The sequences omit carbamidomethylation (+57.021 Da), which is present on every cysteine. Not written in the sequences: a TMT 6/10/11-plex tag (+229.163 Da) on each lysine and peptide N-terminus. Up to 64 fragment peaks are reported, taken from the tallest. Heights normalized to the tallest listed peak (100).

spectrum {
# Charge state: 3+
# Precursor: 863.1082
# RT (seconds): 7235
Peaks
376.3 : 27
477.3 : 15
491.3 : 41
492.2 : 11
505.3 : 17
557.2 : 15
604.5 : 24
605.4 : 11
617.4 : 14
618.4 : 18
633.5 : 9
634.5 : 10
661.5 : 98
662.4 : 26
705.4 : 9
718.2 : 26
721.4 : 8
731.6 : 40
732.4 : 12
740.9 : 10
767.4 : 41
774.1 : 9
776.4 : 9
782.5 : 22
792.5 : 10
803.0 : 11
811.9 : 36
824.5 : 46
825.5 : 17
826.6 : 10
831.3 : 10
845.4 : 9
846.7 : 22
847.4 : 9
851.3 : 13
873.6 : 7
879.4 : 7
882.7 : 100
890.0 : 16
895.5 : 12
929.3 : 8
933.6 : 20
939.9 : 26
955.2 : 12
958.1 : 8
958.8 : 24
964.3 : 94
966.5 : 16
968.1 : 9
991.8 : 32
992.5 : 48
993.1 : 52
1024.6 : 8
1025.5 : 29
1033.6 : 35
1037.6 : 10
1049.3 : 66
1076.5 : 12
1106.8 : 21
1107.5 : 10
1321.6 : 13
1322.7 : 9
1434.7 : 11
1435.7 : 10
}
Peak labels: 376.3 y1 +K, 491.3 y2 +D, 604.5 y3 +L, 661.5 y4 +G, 824.5 y5 +Y, 895.5 y6 +A, 1024.6 y7 +E, 929.3 y14 2+, 617.4 b5, 731.6 b6 +N, 1321.6 b11, 1434.7 b12 +I, 718.2 b12 2+, 782.5 b13 2+ +E, 882.7 b15 2+ +EA, 964.3 b16 2+ +Y, 992.5 b17 2+ +G, 1049.3 b18 2+ +L, 1106.8 b19 2+ +D, 873.6 b15-H2O 2+, 955.2 b16-H2O 2+, 492.2 y2 13C, 605.4 y3 13C, 662.4 y4 13C, 825.5 y5 13C, 1322.7 b11 13C, 1435.7 b12 13C
Likeliest peptide: SGSGVNPYCGLIEEAYGLDK
Conf.: confident, 99%
Modified residues: only the fixed ones; Monoisotopic mass: 2586.3041 Da; Share of listed intensity explained: 57%; Bond coverage: 11 of 19; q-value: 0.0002; Protein match: Importin subunit alpha-7 (KPNA6, O60684); Organism: Homo sapiens

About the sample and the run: The sample was taken from Homo sapiens. Sample conditions: fraction: 2. Proteins were cut into peptides with trypsin. Mass spectrometer Orbitrap Fusion Lumos, fragmentation CID. The fragment scans are low resolution (about ±0.5 m/z).